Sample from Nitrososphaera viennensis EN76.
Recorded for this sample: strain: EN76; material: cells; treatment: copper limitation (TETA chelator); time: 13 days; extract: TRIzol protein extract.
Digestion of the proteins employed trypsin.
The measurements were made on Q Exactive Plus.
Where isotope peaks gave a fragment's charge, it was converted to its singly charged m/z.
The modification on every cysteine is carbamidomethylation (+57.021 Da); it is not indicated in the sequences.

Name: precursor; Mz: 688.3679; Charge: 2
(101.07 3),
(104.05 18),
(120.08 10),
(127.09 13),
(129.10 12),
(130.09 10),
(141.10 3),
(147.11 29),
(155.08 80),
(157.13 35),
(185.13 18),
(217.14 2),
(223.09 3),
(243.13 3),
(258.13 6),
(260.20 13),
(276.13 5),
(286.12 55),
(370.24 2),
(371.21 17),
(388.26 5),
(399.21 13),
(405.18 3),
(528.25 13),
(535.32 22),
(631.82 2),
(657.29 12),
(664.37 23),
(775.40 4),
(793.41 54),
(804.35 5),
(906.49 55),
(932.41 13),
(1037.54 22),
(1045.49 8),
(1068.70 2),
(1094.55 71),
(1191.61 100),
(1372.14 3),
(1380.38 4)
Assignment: IAPGMLEEFQIK
Conf.: almost certain
Other contenders: nothing close
Mods: none
Matched intensity: 91%
Protein's organism: Nitrososphaera viennensis
Residues the ladder does not order: I1-A2
Peak annotations: immonium Q 101.07, immonium M 104.05, immonium F 120.08, PG-28 internal 127.09, y_1-18 129.10, y_1-17 130.09, y_1 147.11, PG internal 155.08, a_2 157.13, b_2 185.13, LE internal 243.13, y_2 260.20, FQ internal 276.13, PGM internal 286.12, y_3-18 370.24, y_3 388.26, PGML internal 399.21, EFQ internal 405.18, PGMLE internal 528.25, y_4 535.32, PGMLEE internal 657.29, y_5 664.37, y_6-18 775.40, y_6 793.41, y_7 906.49, y_8 1037.54, y_9 1094.55, y_10 1191.61